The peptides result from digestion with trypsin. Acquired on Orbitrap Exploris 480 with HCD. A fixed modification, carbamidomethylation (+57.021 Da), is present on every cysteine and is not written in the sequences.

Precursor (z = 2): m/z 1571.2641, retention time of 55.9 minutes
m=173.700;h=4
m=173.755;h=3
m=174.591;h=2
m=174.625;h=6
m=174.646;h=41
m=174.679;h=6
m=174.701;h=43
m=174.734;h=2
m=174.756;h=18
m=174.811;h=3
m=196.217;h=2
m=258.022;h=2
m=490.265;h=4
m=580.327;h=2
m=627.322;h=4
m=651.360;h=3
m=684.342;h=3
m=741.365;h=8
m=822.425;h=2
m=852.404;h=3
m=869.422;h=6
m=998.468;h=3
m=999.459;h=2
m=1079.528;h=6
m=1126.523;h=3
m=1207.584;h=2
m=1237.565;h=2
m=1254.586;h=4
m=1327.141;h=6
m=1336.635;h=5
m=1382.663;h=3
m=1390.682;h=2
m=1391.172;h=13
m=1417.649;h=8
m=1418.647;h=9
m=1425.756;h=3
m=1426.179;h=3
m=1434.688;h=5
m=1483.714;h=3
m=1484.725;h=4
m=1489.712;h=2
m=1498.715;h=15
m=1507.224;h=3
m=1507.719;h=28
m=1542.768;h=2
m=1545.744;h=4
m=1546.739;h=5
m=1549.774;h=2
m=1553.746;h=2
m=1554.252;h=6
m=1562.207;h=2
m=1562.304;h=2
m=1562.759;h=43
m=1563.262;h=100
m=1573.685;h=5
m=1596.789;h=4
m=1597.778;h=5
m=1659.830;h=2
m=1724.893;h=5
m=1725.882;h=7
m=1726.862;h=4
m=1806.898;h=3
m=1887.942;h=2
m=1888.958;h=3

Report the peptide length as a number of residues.
The peptide is 26 residues long.

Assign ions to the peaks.
490.27 y4, 627.32 y5 +H, 684.34 y6 +G, 741.37 y7 +G, 869.42 y8 +Q, 998.47 y9 +E, 1126.52 y10 +Q, 1254.59 y11 +Q, 1417.65 y12 +Y, 1545.74 y13 +K, 580.33 b4, 651.36 b5 +A, 822.43 b7 +GN, 1079.53 b9 +QE, 1207.58 b10 +Q, 1336.64 b11 +E, 1483.71 b12 +F, 1596.79 b13 +L, 1724.89 b14 +K, 1887.94 b15 +Y, 1390.68 b23++, 852.40 y8-NH3, 1237.57 y11-NH3, 1484.73 y25-NH3++, 1489.71 b25-NH3++, 1562.76 precursor-NH3++, 1418.65 y12 isotope, 1546.74 y13 isotope, 1563.26 precursor-NH3++ isotope, 1888.96 b15 isotope

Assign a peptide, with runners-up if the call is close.
1) RFYLAGNQEQEFLKYQQEQGGHQSQK [0.99]

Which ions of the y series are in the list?
y4, y5, y6, y7, y8, y9, y10, y11, y12 and y13.

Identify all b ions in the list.
b4, b5, b7, b9, b10, b11, b12, b13, b14, b15 and b23.